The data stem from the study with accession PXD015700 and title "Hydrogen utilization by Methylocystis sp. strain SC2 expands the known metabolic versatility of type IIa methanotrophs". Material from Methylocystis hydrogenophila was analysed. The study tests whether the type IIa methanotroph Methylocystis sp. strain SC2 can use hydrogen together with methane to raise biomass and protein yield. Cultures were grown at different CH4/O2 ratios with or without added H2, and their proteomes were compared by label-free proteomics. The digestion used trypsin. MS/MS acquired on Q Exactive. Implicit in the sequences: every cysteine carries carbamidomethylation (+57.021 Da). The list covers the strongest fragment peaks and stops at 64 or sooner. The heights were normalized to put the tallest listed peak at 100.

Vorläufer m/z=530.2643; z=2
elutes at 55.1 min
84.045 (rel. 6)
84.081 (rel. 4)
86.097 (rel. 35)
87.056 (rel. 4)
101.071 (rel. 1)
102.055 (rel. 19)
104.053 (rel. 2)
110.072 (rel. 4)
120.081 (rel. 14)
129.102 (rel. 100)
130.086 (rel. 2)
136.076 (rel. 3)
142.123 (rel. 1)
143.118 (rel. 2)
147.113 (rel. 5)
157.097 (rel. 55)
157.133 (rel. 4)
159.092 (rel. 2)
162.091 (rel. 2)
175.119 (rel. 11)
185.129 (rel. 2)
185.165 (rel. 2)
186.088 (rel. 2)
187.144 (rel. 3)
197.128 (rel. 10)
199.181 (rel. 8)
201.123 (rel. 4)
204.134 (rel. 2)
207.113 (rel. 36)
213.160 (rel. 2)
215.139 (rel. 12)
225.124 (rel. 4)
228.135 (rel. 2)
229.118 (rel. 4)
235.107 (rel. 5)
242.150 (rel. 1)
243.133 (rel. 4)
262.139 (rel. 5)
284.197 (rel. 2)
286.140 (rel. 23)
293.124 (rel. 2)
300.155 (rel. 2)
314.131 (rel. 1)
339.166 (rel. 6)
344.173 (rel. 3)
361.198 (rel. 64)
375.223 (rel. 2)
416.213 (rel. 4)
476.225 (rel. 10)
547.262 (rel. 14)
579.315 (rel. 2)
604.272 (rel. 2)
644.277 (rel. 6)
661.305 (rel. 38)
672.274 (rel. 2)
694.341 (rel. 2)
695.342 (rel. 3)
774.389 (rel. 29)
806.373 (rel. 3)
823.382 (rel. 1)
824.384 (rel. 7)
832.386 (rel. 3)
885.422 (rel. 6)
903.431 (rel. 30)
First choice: GVELNADWR
Est. probability: 0.99
Modifications: none | Chemical formula: C46H70N14O15 | Monoisotopic mass: 1058.5145 Da | Error: -0.4 ppm | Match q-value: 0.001 | Residues the ladder does not order: G1-V2
Fragment assignments: {"84.045": "immonium E-H2O", "86.097": "immonium L/I", "87.056": "immonium N", "102.055": "immonium E", "129.102": "a2", "157.097": "b2", "159.092": "immonium W", "175.119": "y1", "186.088": "int. NA", "201.123": "int. VE-CO", "215.139": "int. EL-CO", "225.124": "int. EL-H2O", "228.135": "int. LN", "229.118": "int. VE", "243.133": "int. EL", "286.140": "b3", "344.173": "y2-NH3", "361.198": "y2", "476.225": "y3", "547.262": "y4", "644.277": "y5-NH3", "661.305": "y5", "774.389": "y6", "903.431": "y7"}